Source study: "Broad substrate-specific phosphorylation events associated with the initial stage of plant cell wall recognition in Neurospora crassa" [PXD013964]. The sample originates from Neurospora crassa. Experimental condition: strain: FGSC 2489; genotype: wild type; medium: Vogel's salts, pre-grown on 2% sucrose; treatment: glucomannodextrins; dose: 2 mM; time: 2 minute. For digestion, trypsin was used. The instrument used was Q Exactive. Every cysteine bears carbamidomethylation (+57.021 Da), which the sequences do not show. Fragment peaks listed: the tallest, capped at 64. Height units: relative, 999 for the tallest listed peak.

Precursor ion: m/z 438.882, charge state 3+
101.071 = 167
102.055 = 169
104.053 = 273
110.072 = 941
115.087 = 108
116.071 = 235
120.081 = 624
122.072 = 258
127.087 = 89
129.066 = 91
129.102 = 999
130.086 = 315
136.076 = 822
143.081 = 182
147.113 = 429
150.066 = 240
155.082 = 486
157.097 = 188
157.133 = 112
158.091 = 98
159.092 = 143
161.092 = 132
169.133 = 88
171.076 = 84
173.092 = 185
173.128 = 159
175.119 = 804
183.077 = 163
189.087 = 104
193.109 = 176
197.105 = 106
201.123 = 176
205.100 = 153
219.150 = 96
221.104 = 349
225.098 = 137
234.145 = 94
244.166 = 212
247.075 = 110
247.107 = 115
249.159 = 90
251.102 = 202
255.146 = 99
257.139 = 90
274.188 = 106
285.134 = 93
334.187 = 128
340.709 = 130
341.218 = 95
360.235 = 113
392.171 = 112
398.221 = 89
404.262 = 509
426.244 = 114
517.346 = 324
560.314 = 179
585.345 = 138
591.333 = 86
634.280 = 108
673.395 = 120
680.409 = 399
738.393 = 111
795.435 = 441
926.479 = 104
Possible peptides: {"EASTMDYITKR": "99%"}
Mods: none
Chemical formula: C55H91N15O20S
Monoisotopic mass: 1313.6286 Da
Protein: 5'-deoxynucleotidase (NCU04470, Q7RYD7)
Residues: 141-151
Taxon: Neurospora crassa
Observed mass: 1313.624 Da
Order taken from the database: E1-T4, T9-K10
Explained peaks: Imm-Y at 136.076, y1 at 175.119, y3 at 404.262, y6 at 795.435, y5 at 680.409, y4 at 517.346, Imm-M at 104.053, a2 at 173.092, a1 at 102.055, b2-H2O at 183.077, y5(2+) at 340.709, y7 at 926.479, y1-NH3 at 158.091, y6(2+) at 398.221